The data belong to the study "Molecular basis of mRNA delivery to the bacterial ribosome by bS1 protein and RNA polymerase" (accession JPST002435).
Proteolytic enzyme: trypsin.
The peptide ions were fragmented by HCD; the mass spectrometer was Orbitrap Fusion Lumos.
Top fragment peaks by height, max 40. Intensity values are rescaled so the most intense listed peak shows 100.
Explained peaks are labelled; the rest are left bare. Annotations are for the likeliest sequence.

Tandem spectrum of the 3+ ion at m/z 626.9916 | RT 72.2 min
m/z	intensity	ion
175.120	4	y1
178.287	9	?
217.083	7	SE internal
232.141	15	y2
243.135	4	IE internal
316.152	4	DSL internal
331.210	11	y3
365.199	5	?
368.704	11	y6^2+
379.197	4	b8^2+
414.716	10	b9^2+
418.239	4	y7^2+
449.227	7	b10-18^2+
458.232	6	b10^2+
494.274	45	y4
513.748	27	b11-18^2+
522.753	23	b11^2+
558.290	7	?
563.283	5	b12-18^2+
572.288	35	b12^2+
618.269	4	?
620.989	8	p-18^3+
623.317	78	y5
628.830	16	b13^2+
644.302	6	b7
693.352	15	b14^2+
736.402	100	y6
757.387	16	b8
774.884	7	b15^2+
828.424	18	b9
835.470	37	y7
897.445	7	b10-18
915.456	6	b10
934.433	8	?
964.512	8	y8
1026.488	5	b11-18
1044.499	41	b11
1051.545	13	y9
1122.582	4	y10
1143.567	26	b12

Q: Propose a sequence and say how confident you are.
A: AANKGDSLASEVIEYVGR (prob. 99%)

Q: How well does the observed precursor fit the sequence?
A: Compared with the calculated m/z (626.9900), the error amounts to +2.5 ppm.

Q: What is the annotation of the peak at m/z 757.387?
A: m/z 757.387 = b8; the first 8 residues (AANKGDSL), charge 1+.

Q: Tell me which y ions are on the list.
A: y1, y2, y3, y4, y5, y6, y7, y8, y9 and y10.

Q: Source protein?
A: N-acetylglucosamine repressor (nagC, P0AF22), residues 303 to 320.